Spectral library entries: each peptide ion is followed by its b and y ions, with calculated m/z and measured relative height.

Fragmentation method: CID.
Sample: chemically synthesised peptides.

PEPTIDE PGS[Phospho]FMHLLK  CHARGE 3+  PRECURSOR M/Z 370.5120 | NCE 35
	147.113, int 4615 "y1"
	155.081, int 769 "b2"
	255.674, int 5385 "y4^2+"
	260.197, int 3845 "y2"
	321.194, int 1539 "y5^2+"
	322.080, int 6155 "b3"
	394.728, int 2308 "y6^2+"
	425.669, int 10000 "b7^2+"
	469.148, int 1539 "b4"
	478.227, int 769 "y7^2+"
	482.212, int 3077 "b8^2+"
	506.738, int 1539 "y8^2+"
	510.340, int 5385 "y4"
	600.189, int 1539 "b5"
	737.248, int 769 "b6"

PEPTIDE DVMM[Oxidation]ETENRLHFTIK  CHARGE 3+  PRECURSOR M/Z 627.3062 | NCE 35
	215.103, int 400 "b2"
	346.143, int 100 "b3"
	493.179, int 300 "b4"
	508.313, int 200 "y4"
	514.804, int 400 "y8^2+"
	561.731, int 200 "b9^2+"
	579.325, int 500 "y9^2+"
	618.273, int 800 "b10^2+"
	629.849, int 100 "y10^2+"
	645.372, int 200 "y5"
	686.803, int 200 "b11^2+"
	694.370, int 2000 "y11^2+"
	723.269, int 200 "b6"
	758.456, int 300 "y6"
	760.337, int 400 "b12^2+"
	767.888, int 4099 "y12^2+"
	810.861, int 200 "b13^2+"
	833.408, int 10000 "y13^2+"
	867.403, int 400 "b14^2+"

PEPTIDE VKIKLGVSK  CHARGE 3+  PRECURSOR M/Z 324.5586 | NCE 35
	147.113, int 200 "y1"
	228.171, int 1000 "b2"
	234.145, int 300 "y2"
	235.178, int 200 "b4^2+"
	252.163, int 800 "y5^2+"
	291.721, int 1200 "b5^2+"
	316.211, int 500 "y6^2+"
	333.213, int 200 "y3"
	341.255, int 200 "b3"
	369.765, int 200 "b7^2+"
	372.753, int 10000 "y7^2+"
	390.235, int 1500 "y4"
	413.281, int 200 "b8^2+"
	436.800, int 4600 "y8^2+"
	469.350, int 400 "b4"
	503.319, int 1600 "y5"
	631.414, int 200 "y6"

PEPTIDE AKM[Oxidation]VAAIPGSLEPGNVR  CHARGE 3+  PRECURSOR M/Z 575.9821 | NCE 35
	271.656, int 2000 "y5^2+"
	274.187, int 200 "y2"
	336.177, int 200 "y6^2+"
	347.175, int 100 "b3"
	351.204, int 400 "b7^2+"
	388.230, int 200 "y3"
	392.719, int 200 "y7^2+"
	399.731, int 200 "b8^2+"
	428.241, int 200 "b9^2+"
	436.235, int 200 "y8^2+"
	445.252, int 700 "y4"
	446.243, int 400 "b4"
	471.758, int 500 "b10^2+"
	513.272, int 10000 "y10^2+"
	517.280, int 800 "b5"
	528.299, int 2700 "b11^2+"
	542.305, int 7700 "y5"
	569.814, int 1700 "y11^2+"
	588.317, int 1000 "b6"
	592.821, int 5898 "b12^2+"
	605.333, int 300 "y12^2+"
	640.852, int 200 "y13^2+"
	641.347, int 300 "b13^2+"
	669.858, int 200 "b14^2+"
	671.347, int 2100 "y6"
	690.386, int 200 "y14^2+"
	701.401, int 5601 "b7"
	726.879, int 300 "b15^2+"
	763.903, int 200 "y15^2+"
	776.414, int 200 "b16^2+"
	784.431, int 300 "y7"
	798.454, int 200 "b8"
	855.476, int 100 "b9"
	928.485, int 200 "y9"
	942.508, int 200 "b10"
	1025.537, int 200 "y10"
	1055.592, int 200 "b11"
	1184.634, int 400 "b12"

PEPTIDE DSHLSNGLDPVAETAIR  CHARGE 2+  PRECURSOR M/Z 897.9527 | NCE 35
	340.125, int 1200 "b3"
	359.240, int 200 "y3"
	453.209, int 1300 "b4"
	460.288, int 800 "y4"
	540.241, int 700 "b5"
	589.330, int 700 "y5"
	654.284, int 800 "b6"
	660.367, int 1400 "y6"
	711.306, int 700 "b7"
	728.394, int 100 "y14^2+"
	759.436, int 200 "y7"
	796.923, int 4299 "y15^2+"
	824.390, int 2000 "b8"
	840.439, int 2700 "y16^2+"
	856.489, int 10000 "y8"
	939.417, int 5400 "b9"
	971.516, int 3301 "y9"
	1084.600, int 800 "y10"
	1135.538, int 900 "b11"
	1141.621, int 2300 "y11"
	1206.575, int 500 "b12"
	1255.664, int 1700 "y12"
	1335.618, int 600 "b13"
	1342.696, int 4199 "y13"
	1436.665, int 200 "b14"
	1455.780, int 1200 "y14"
	1620.786, int 400 "b16"

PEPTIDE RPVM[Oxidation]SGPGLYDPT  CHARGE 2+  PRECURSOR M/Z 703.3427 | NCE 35
	217.118, int 2300 "y2"
	254.161, int 100 "b2"
	322.663, int 200 "b6^2+"
	332.145, int 1500 "y3"
	353.230, int 500 "b3"
	371.189, int 200 "b7^2+"
	456.242, int 900 "b9^2+"
	495.209, int 1400 "y4"
	500.265, int 500 "b4"
	537.774, int 500 "b10^2+"
	587.297, int 1200 "b5"
	595.287, int 2700 "b11^2+"
	608.293, int 900 "y5"
	643.814, int 7998 "b12^2+"
	644.318, int 4199 "b6"
	665.314, int 300 "y6"
	741.371, int 200 "b7"
	762.367, int 700 "y7"
	798.393, int 500 "b8"
	819.388, int 400 "y8"
	906.420, int 200 "y9"
	911.477, int 3101 "b9"
	1053.456, int 200 "y10"
	1074.540, int 4700 "b10"
	1152.524, int 200 "y11"
	1189.567, int 10000 "b11"

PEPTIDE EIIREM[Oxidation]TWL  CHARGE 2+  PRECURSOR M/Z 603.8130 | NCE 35
	243.134, int 600 "b2"
	318.181, int 2200 "y2"
	356.218, int 300 "b3"
	419.229, int 1100 "y3"
	445.226, int 100 "b7^2+"
	482.750, int 300 "y7^2+"
	512.319, int 800 "b4"
	538.266, int 10000 "b8^2+"
	566.264, int 500 "y4"
	641.362, int 400 "b5"
	695.307, int 300 "y5"
	788.397, int 1600 "b6"
	851.408, int 1700 "y6"
	889.445, int 3101 "b7"
	964.492, int 1200 "y7"
	1075.524, int 1000 "b8"

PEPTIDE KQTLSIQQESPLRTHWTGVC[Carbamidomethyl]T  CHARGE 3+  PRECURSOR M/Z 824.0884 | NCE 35
	257.161, int 200 "b2"
	280.096, int 1000 "y2"
	436.186, int 300 "y4"
	471.293, int 200 "b4"
	528.788, int 200 "b9^2+"
	537.234, int 800 "y5"
	558.325, int 100 "b5"
	559.264, int 200 "y9^2+"
	572.304, int 200 "b10^2+"
	615.806, int 100 "y10^2+"
	620.830, int 200 "b11^2+"
	664.332, int 700 "y11^2+"
	671.409, int 700 "b6"
	677.372, int 400 "b12^2+"
	707.848, int 1899 "y12^2+"
	723.313, int 1400 "y6"
	755.423, int 1500 "b13^2+"
	772.370, int 1700 "y13^2+"
	799.467, int 2300 "b7"
	805.947, int 2900 "b14^2+"
	836.399, int 400 "y14^2+"
	860.372, int 1000 "y7"
	874.476, int 2700 "b15^2+"
	900.428, int 800 "y15^2+"
	927.526, int 400 "b8"
	956.970, int 1000 "y16^2+"
	961.420, int 400 "y8"
	967.516, int 5801 "b16^2+"
	1000.486, int 2100 "y17^2+"
	1018.040, int 2400 "b17^2+"
	1046.550, int 1600 "b18^2+"
	1056.568, int 1899 "b9"
	1096.085, int 10000 "b19^2+"
	1107.552, int 5698 "y19^2+"
	1117.521, int 500 "y9"
	1143.600, int 400 "b10"
	1171.582, int 6899 "y20^2+"
	1176.100, int 500 "b20^2+"
	1230.605, int 100 "y10"
	1327.658, int 400 "y11"
	1414.690, int 200 "y12"

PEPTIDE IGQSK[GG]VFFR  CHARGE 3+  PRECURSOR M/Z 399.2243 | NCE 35
	171.113, int 300 "b2"
	175.119, int 300 "y1"
	235.132, int 1500 "y3^2+"
	284.666, int 1000 "y4^2+"
	299.171, int 800 "b3"
	314.674, int 800 "b5^2+"
	322.187, int 3601 "y2"
	364.208, int 1700 "b6^2+"
	386.203, int 1100 "b4"
	405.735, int 800 "y5^2+"
	437.743, int 800 "b7^2+"
	449.251, int 800 "y6^2+"
	469.256, int 10000 "y3"
	513.280, int 800 "y7^2+"
	541.791, int 5200 "y8^2+"
	568.324, int 3000 "y4"
	628.341, int 900 "b5"
	727.410, int 600 "b6"